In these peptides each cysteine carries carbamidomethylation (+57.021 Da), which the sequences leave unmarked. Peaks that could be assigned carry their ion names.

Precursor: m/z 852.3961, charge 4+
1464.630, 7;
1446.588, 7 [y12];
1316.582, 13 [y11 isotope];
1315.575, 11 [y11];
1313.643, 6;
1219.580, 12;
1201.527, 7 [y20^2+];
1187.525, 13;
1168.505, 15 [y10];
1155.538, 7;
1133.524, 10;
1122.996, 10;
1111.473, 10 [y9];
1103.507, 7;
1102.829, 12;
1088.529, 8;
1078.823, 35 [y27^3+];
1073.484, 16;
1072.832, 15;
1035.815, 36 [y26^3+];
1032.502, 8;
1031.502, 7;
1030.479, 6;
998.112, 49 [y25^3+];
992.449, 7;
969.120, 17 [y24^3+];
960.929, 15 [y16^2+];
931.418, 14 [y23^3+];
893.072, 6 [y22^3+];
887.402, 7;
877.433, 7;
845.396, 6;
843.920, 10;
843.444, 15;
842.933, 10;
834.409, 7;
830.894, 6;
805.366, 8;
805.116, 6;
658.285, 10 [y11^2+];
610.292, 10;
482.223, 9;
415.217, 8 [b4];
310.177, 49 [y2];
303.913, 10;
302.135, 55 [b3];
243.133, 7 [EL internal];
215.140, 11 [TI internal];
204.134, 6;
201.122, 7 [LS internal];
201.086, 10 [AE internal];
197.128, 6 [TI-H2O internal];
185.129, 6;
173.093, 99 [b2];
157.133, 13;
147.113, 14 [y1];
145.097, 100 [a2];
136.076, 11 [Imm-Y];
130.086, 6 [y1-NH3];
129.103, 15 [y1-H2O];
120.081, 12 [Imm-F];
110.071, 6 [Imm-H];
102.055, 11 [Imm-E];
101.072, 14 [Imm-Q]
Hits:
1. TAELSLDQFHDKTPYTIMFGPDKCGEDYK | 0.99
Modified residues: only the fixed ones; Molecular formula: C151H224N36O50S2; Monoisotopic mass: 3405.5533 Da; Matched intensity: 71%; Bond coverage: 14 of 28; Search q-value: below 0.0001

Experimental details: The origin of the sample is Mus musculus. Recorded for this sample: genotype: wild type; health: healthy. The protease used was trypsin. MS instrument: Q Exactive HF-X | fragmentation: HCD.